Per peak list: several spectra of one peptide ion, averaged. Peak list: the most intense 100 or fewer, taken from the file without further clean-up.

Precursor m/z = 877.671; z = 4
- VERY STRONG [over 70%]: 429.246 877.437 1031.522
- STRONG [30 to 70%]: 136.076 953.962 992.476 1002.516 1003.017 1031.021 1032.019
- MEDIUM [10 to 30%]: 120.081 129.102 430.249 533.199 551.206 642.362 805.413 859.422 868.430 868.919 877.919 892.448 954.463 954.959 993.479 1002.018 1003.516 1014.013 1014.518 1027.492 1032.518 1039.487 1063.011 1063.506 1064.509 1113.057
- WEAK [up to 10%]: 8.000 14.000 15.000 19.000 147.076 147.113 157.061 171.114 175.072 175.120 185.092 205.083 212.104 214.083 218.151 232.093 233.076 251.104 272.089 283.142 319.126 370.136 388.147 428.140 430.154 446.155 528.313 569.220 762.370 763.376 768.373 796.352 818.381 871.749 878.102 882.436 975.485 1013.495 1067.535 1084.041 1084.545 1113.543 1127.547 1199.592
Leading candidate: ASYFDTKAKDYISTTVDFAAATTM(ox)SYNVPNAK 90%
Formula: C156H235N37O53S
Monoisotopic mass: 3506.6552 Da
Matched intensity: 29%
Bond coverage: 13 of 31
Stretches of unproven order: A1-D5, T6-D10, Y11-D17, A20-T23, P29-N30
Peak identities: 147.11: y1+ | 218.15: y2+ | 429.25: y4+ | 528.31: y5+ | 642.36: y6+ | 805.41: y7+ | 892.45: y8+ | 1039.49: y9+ | 975.49: y27+++ | 1127.55: b10+ | 953.96: b17++ | 1027.49: b18++ | 1063.01: b19++ | 129.10: y1-H2O+ | 796.35: b7-NH3+ | 283.14: PNA internal | 120.08: immonium F | 136.08: immonium Y | 430.25: y4+ 13C | 954.46: b17++ 13C | 954.96: b17++ 13C2

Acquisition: Source organism: Escherichia coli. Dissociation method: HCD.